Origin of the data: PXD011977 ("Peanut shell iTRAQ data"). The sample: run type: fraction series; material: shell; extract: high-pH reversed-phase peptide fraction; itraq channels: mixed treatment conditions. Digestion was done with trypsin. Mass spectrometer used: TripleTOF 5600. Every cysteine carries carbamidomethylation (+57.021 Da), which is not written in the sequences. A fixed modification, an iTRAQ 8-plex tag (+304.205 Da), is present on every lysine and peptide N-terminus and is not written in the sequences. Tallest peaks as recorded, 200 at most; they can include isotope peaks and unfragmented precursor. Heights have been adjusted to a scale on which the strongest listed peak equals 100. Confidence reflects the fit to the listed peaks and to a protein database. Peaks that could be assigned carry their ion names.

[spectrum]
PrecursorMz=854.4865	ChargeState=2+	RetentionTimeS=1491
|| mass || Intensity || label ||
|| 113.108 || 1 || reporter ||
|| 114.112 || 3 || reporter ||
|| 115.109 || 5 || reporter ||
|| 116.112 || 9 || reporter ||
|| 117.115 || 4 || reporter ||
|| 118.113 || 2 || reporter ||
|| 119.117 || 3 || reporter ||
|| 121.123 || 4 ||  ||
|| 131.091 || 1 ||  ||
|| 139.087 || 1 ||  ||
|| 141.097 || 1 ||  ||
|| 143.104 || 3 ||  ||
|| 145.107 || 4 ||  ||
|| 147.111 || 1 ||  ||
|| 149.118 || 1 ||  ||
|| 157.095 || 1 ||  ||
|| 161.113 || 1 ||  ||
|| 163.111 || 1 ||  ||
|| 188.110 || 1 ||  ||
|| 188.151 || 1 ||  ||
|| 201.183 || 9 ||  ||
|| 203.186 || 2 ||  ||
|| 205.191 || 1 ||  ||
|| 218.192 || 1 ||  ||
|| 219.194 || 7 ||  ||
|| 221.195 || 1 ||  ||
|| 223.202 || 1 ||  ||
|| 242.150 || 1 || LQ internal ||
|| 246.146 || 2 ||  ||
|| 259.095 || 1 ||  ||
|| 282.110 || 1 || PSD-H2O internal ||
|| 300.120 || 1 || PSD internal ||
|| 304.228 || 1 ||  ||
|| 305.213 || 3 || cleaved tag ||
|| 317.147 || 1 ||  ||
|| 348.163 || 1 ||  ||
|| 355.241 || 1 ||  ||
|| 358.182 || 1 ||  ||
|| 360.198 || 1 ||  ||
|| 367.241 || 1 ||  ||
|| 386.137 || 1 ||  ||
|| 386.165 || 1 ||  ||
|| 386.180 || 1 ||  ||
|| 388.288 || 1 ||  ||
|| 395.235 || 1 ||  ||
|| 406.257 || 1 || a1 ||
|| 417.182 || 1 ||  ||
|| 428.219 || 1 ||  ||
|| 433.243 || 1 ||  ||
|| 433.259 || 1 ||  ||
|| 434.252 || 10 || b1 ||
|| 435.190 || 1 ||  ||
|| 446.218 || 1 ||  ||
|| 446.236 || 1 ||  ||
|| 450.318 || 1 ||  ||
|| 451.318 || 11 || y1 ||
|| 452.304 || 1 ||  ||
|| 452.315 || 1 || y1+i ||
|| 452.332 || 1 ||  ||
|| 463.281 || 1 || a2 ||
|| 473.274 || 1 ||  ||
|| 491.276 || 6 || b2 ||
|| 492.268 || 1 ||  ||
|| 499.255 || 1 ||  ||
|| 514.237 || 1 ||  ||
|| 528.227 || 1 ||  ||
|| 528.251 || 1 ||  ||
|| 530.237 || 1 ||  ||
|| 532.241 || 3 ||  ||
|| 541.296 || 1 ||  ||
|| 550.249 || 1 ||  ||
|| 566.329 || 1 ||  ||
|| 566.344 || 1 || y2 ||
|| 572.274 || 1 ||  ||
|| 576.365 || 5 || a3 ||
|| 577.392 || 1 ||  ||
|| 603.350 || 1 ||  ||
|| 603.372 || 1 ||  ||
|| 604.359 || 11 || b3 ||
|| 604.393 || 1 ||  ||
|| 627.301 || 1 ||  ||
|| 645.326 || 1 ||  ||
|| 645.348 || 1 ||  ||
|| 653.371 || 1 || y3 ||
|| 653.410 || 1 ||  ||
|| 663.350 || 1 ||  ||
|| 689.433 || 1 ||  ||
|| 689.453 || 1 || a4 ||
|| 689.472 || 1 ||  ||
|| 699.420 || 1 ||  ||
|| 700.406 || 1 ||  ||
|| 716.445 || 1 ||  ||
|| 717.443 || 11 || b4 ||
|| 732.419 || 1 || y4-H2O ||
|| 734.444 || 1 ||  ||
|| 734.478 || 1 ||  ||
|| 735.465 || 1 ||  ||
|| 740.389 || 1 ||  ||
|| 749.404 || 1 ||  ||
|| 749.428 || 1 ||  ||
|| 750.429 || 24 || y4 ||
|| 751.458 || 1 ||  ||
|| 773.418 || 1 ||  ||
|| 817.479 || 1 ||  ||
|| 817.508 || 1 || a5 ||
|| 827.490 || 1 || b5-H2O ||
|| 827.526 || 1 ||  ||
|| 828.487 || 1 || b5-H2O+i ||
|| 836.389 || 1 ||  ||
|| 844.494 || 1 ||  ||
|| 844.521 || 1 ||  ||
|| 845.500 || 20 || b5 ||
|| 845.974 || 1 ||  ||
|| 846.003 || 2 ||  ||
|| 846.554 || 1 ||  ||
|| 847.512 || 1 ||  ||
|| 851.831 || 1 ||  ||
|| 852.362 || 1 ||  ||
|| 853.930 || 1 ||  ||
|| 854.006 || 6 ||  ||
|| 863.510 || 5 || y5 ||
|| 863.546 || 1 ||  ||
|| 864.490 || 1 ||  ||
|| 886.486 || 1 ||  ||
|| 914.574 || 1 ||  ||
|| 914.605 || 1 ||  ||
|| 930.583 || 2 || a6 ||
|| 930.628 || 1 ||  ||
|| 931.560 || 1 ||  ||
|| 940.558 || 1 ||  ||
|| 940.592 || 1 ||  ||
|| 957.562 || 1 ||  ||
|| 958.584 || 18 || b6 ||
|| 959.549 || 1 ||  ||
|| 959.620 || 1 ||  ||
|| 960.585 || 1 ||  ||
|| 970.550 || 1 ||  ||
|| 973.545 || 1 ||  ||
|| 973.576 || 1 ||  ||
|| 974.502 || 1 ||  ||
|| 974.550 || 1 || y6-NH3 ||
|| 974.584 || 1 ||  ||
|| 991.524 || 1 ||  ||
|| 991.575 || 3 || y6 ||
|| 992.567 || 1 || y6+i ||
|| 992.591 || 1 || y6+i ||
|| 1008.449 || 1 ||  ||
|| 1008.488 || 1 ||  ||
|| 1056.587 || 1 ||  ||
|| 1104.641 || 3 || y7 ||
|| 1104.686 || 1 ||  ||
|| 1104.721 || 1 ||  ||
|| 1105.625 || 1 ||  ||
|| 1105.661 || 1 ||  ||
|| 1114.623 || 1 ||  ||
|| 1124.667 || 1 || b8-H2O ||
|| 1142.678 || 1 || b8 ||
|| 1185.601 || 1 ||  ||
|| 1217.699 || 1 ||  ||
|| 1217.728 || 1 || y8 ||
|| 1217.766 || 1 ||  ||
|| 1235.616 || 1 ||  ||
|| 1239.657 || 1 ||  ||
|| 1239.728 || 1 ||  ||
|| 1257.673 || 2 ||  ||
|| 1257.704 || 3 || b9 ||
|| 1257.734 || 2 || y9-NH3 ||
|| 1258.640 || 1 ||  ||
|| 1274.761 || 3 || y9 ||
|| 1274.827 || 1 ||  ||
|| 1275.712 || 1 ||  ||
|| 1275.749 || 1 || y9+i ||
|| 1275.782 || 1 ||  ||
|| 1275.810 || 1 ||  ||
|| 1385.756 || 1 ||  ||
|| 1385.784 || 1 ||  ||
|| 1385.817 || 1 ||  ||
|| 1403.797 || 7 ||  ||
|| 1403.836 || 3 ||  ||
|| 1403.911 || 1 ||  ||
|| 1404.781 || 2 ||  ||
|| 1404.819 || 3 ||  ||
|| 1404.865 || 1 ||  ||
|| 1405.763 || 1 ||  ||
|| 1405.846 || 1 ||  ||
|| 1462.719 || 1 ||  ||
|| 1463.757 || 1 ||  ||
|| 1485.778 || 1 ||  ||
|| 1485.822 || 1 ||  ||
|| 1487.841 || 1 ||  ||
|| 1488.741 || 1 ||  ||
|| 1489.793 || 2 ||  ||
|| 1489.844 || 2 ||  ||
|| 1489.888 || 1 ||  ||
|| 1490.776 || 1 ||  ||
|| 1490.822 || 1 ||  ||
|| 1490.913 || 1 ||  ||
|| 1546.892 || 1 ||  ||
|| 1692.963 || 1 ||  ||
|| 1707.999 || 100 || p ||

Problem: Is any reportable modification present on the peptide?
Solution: No modification to report.

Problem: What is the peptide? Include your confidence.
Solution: EGLLQLPSDK (near certain, 99%)

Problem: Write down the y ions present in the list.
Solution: y1, y2, y3, y4, y5, y6, y7, y8 and y9.

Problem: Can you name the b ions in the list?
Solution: b1, b2, b3, b4, b5, b6, b8 and b9.

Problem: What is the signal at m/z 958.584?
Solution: m/z 958.584 is due to b6, that is, the first 6 residues (EGLLQL), charge 1+.

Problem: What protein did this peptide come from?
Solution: L-ascorbate peroxidase (Ahy_A03g016822, A0A445E4E5), residues 200 to 209 (shared; other genes: 2).